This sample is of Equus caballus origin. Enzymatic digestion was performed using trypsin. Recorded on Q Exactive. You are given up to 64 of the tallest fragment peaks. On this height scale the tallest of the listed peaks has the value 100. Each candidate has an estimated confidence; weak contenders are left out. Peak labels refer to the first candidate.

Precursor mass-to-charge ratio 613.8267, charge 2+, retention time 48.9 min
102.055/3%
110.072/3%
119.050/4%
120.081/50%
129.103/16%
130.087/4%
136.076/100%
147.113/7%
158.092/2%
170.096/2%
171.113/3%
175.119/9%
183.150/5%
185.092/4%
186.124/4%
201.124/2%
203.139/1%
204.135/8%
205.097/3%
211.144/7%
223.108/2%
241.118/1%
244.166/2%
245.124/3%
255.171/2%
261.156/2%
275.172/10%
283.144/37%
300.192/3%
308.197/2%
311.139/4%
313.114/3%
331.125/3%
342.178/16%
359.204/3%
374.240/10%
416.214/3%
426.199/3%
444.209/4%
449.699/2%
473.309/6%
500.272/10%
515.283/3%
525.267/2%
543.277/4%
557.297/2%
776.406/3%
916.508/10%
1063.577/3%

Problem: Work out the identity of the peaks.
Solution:
m/z 136.076: Imm-Y
m/z 120.081: Imm-F
m/z 283.144: a2
m/z 129.103: y1-H2O
m/z 275.172: y3
m/z 916.508: y10
m/z 374.240: y4
m/z 204.135: y2
m/z 147.113: y1
m/z 473.309: y5
m/z 130.087: y1-NH3
m/z 311.139: b2
m/z 186.124: y2-H2O
m/z 331.125: GGSE internal
m/z 102.055: Imm-E
m/z 171.113: VA internal
m/z 205.097: FG internal
m/z 1063.577: y11

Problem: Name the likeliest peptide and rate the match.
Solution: YFGGSEIVVAGK
How sure: confident
Also possible: none

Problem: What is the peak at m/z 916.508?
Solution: m/z 916.508 is due to y10, that is, the last 10 residues (GGSEIVVAGK), charge 1+.